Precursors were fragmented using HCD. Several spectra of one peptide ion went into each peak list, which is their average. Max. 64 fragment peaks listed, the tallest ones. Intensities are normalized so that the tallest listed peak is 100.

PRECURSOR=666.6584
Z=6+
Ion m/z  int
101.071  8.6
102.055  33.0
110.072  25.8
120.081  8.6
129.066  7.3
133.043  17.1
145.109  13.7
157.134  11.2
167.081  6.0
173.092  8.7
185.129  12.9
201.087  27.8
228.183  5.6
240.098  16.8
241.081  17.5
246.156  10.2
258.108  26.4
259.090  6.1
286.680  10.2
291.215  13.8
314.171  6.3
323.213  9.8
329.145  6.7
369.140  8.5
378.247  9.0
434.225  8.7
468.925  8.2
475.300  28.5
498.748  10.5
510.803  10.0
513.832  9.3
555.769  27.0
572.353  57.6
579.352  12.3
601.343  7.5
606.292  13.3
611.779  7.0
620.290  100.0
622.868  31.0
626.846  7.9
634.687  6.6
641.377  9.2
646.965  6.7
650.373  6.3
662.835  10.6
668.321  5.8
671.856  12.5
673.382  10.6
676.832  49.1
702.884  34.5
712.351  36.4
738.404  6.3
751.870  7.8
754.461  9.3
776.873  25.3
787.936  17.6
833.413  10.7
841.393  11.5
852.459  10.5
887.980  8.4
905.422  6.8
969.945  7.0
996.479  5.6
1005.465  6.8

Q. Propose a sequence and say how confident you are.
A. [+144.1021]-QLSQHEENELAEEQEALAEGLC[+57.0215]SMK[+144.1021]LS[+79.9663]PPSK[+144.1021]
Confidence: firm, 98%

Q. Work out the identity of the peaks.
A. imm. Q = 101.071 | imm. E = 102.055 | imm. H = 110.072 | imm. C(cam) = 133.043 | cleaved tag = 145.109 | LA-CO internal = 157.134 | AE-CO internal = 173.092 | LA internal = 185.129 | AE internal = 201.087 | EQ-H2O internal = 240.098 | EE-H2O internal = 241.081 | EQ internal = 258.108 | EE internal = 259.090 | y4^2 = 286.680 | y1 = 291.215 | ELA internal = 314.171 | QEA internal = 329.145 | y2 = 378.247 | b6^2 = 434.225 | y3 = 475.300 | b7^2 = 498.748 | y7-H3PO4^2 = 513.832 | b8^2 = 555.769 | y4 = 572.353 | y8-H3PO4^2 = 579.352 | b4 = 601.343 | b9-NH3^2 = 611.779 | b9^2 = 620.290 | y9-H3PO4^2 = 622.868 | y5-H3PO4 = 641.377 | b10-NH3^2 = 668.321 | y9^2 = 671.856 | b10^2 = 676.832 | y10-H3PO4^2 = 702.884 | b11^2 = 712.351 | b5 = 738.404 | y10^2 = 751.870 | y6-H3PO4 = 754.461 | b12^2 = 776.873 | y12-H3PO4^2 = 787.936 | b13^2 = 841.393 | y14-H3PO4^2 = 887.980 | b14^2 = 905.422 | b15^2 = 969.945 | b7 = 996.479 | b16^2 = 1005.465

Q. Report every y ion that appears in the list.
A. y1, y2, y3, y4, y9 and y10.

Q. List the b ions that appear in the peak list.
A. b4, b5, b6, b7, b8, b9, b10, b11, b12, b13, b14, b15 and b16.